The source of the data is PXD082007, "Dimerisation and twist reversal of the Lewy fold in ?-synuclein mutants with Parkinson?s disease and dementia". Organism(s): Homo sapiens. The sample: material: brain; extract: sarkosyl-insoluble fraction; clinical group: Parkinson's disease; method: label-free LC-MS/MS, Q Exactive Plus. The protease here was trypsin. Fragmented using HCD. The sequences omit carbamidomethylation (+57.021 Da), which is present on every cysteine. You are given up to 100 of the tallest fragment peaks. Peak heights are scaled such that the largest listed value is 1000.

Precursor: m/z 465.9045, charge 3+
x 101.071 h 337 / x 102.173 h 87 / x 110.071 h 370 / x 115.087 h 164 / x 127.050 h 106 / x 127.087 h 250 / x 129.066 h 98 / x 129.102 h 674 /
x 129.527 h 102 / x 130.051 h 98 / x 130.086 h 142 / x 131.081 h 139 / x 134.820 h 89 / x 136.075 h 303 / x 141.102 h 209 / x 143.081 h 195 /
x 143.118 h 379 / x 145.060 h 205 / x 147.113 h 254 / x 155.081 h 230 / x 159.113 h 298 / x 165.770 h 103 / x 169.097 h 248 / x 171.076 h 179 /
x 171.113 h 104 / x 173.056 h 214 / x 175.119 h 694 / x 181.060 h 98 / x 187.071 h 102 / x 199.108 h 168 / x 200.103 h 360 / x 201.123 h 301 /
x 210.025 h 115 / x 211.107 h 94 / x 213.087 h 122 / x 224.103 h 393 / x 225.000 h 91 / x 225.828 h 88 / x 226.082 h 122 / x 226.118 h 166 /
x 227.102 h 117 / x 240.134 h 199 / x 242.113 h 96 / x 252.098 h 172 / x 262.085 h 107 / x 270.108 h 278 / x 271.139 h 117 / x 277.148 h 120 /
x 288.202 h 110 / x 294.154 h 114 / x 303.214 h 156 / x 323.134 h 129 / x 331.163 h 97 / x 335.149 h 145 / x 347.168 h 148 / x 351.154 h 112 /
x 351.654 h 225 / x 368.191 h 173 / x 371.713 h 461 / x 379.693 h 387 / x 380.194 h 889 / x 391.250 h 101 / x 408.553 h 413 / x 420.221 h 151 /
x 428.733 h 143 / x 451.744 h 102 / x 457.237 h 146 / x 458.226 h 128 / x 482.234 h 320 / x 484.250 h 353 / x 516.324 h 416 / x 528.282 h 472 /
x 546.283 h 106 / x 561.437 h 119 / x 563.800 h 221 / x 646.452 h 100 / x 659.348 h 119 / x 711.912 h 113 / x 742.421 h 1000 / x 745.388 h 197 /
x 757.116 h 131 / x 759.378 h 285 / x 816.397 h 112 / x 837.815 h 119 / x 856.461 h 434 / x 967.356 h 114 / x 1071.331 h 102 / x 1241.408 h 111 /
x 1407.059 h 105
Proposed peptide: DGPAAQNPENVKR [confident, 99%]
Modified residues: none; Calculated mass: 1394.6902 Da; Cleavages seen: 8 of 12; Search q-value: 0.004; From protein: 2-oxoglutarate dehydrogenase complex component E1 (OGDH, Q02218); Peptide ends: one end was not made by the enzyme
Fragment assignments: y6 = 742.421 | y1 = 175.119 | y9(2+) = 528.282 | y6(2+) = 371.713 | y7 = 856.461 | y4 = 516.324 | y11(3+) = 408.553 | y8-NH3(2+) = 484.250 | imm Q = 101.071 | int(PAAQN) = 482.234 | b3 = 270.108 | y10(2+) = 563.800 | b2 = 173.056 | a2 = 145.060 | int(PAA) = 240.134 | int(PAAQ) = 368.191 | b3-H2O = 252.098 | int(GPA) = 226.118 | y2 = 303.214 | y7-NH3(2+) = 420.221 | y7(2+) = 428.733 | b4-H2O = 323.134 | int(AAQ) = 271.139 | a3 = 242.113